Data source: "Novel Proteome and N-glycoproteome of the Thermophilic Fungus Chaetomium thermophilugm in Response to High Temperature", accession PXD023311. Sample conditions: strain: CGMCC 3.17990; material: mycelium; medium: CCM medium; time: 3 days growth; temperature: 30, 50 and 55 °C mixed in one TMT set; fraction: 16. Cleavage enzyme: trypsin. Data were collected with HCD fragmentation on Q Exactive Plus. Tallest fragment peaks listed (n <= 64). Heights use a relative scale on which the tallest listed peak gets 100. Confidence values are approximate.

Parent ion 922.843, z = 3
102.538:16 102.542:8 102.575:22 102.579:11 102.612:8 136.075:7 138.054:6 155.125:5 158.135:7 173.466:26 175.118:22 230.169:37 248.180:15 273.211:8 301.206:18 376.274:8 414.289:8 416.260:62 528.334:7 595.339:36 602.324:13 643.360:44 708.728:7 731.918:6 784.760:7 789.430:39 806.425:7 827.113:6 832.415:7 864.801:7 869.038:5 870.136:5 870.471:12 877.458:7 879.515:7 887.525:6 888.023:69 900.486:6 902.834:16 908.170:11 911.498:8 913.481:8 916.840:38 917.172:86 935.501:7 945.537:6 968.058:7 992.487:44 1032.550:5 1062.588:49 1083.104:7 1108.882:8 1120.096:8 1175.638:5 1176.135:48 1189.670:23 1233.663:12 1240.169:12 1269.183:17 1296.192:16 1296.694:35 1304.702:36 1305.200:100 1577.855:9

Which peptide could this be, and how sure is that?
(+229.16)-ALNDYADK(+229.16)LDK(+229.16)TEADQIR
Posterior probability: 99%

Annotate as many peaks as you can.
* 136.075 = imm(Y)
* 175.118 = y1
* 230.169 = cleaved tag
* 273.211 = a1
* 301.206 = b1
* 414.289 = b2
* 416.260 = y3
* 528.334 = b3
* 595.339 = y8^2
* 602.324 = y5
* 643.360 = b4
* 731.918 = b9^2
* 789.430 = b10^2
* 806.425 = b5
* 832.415 = y7
* 877.458 = b6
* 879.515 = y11-NH3^2
* 888.023 = y11^2
* 916.840 = precursor-H2O^3
* 917.172 = precursor-NH3^3
* 945.537 = y12^2
* 968.058 = b11^2
* 992.487 = b7
* 1062.588 = y14^2
* 1083.104 = b13^2
* 1120.096 = y15^2
* 1176.135 = b15^2
* 1189.670 = y8
* 1233.663 = y17^2
* 1240.169 = b16^2
* 1304.702 = y9
* 1577.855 = b10

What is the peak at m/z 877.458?
The peak at m/z 877.458 is b6: the first 6 residues (ALNDYA), charge 1+.

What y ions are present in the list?
y1, y3, y5, y7, y8, y9, y11, y12, y14, y15 and y17.

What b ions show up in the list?
b1, b2, b3, b4, b5, b6, b7, b9, b10, b11, b13, b15 and b16.

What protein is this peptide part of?
Iron-sulfur cluster biogenesis chaperone, mitochondrial (CTHT_0033740, G0S5V3, Chaetomium thermophilum), residues 583 to 600.